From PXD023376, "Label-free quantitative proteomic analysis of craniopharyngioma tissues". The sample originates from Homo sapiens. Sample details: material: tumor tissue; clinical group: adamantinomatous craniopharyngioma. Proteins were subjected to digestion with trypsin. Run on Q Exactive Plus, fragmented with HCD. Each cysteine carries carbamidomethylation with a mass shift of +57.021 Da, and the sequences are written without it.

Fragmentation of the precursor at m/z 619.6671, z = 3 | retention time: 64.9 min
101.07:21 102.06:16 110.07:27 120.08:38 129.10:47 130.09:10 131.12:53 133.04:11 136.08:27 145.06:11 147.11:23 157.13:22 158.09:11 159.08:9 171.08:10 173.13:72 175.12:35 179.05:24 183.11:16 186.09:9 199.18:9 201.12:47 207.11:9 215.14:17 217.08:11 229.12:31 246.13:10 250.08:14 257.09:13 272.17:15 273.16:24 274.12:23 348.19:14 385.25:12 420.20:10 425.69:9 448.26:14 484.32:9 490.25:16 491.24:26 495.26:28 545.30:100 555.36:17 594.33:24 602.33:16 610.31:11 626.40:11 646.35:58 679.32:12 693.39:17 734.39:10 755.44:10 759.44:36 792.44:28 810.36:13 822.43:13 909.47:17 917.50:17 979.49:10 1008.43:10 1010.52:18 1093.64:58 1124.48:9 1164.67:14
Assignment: LCPANHAPLQEAAVIPR - 99%
Chemical formula: C81H133N25O23S; Calculated mass: 1855.9727 Da; Precursor mass error: +3.6 ppm; Bonds covered: 10 of 16
Peak assignments: 101.07: imm(Q) | 102.06: imm(E) | 110.07: imm(H) | 133.04: imm(C(cam)) | 158.09: y1-NH3 | 175.12: y1 | 246.13: a2 | 272.17: y2 | 274.12: b2 | 385.25: y3 | 420.20: int. PANH | 484.32: y4 | 491.24: int. PANHA | 555.36: y5 | 626.40: y6 | 755.44: y7 | 792.44: y15^2 | 1093.64: y10 | 1164.67: y11